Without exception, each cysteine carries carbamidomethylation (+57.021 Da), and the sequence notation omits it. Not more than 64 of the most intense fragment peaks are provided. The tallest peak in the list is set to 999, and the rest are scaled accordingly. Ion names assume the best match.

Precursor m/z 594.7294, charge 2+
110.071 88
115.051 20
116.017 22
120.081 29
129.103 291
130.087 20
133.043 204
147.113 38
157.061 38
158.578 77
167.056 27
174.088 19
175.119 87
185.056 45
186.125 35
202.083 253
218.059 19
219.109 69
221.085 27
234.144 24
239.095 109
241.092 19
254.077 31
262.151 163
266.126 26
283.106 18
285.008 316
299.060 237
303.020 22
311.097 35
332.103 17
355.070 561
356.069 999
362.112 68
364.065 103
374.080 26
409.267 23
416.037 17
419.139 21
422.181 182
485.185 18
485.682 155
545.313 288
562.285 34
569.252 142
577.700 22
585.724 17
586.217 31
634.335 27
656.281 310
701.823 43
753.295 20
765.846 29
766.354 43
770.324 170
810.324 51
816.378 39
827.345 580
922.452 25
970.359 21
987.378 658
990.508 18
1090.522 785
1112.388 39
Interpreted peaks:
mz,ion
120.081,F immonium
133.043,C(cam) immonium
174.088,a2
175.119,y1
185.056,b2-NH3
202.083,b2
262.151,y2
332.103,internal NCG
362.112,b3
422.181,y3
485.185,y8-H2O²⁺
485.682,y8-NH3²⁺
569.252,y4
585.724,parent-H2O²⁺
586.217,parent-NH3²⁺
656.281,y5
753.295,y6-NH3
770.324,y6
810.324,y7-NH3
827.345,y7
970.359,y8-NH3
987.378,y8
Putative peptide: SNCGNSFCSR - 99%
Molecular formula: C44H69N17O18S2
Calculated monoisotopic mass: 1187.4448 Da
Precursor mass error: -0.5 ppm
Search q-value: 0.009
Source protein: Protrudin (ZFYVE27, Q5T4F4)
Location: 367-376
Protein's organism: Homo sapiens
Termini: one end was not made by the enzyme
Order not shown by the fragments: S1-N2

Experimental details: Taxon: Homo sapiens. The proteins were cleaved with trypsin. Instrument | Q Exactive Plus. Multiply charged fragments may be listed at their singly charged m/z, since the data were charge-deconvoluted.